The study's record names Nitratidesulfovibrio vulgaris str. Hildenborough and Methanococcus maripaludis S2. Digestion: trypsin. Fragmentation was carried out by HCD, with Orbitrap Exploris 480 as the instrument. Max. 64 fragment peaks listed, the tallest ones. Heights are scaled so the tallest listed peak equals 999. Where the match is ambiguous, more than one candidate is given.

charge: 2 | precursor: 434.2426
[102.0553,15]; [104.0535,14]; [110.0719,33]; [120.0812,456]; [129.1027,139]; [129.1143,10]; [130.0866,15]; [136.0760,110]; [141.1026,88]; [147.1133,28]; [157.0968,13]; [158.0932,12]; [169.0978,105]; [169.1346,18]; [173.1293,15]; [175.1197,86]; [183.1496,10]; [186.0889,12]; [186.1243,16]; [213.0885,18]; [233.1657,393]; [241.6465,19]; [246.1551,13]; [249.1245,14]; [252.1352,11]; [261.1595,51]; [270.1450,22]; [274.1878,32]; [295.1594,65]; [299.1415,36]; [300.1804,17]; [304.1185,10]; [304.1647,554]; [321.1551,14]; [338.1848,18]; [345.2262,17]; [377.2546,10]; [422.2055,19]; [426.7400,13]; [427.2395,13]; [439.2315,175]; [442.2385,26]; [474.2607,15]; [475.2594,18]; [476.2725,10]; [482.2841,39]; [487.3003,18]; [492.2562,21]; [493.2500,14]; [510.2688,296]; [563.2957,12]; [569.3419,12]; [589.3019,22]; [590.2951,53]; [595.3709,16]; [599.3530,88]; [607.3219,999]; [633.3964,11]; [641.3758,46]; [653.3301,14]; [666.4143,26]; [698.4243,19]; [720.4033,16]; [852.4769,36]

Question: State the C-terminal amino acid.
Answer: Arginine (R).

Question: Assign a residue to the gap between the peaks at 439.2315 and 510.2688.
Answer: The residue mass of alanine (A) is 71.0371, which matches the gap of 71.0373.

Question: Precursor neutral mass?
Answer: That works out to 866.471 Da: (m/z − 1.00728) × 2.

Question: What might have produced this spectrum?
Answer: FLPATYR [99%]

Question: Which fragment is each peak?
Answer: 120.08 (imm. F) | 129.11 (imm. R) | 136.08 (imm. Y) | 141.10 (internal PA-CO) | 158.09 (y1-NH3) | 169.10 (internal PA) | 175.12 (y1) | 233.17 (a2) | 252.14 (internal PAT-H2O) | 261.16 (b2) | 270.15 (internal PAT) | 295.16 (y5-H2O++) | 304.16 (y5++) | 321.16 (y2-NH3) | 338.18 (y2) | 422.21 (y3-NH3) | 439.23 (y3) | 492.26 (y4-H2O) | 510.27 (y4) | 590.30 (y5-NH3) | 607.32 (y5) | 720.40 (y6)

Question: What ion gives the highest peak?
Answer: m/z 607.3219 is labelled y5, which refers to the last 5 residues (PATYR), charge 1+.

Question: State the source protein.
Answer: Ribulose-phosphate 3-epimerase (rpe, Q728S2, Nitratidesulfovibrio vulgaris), residues 146 to 152.

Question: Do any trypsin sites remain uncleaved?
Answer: Count: 0.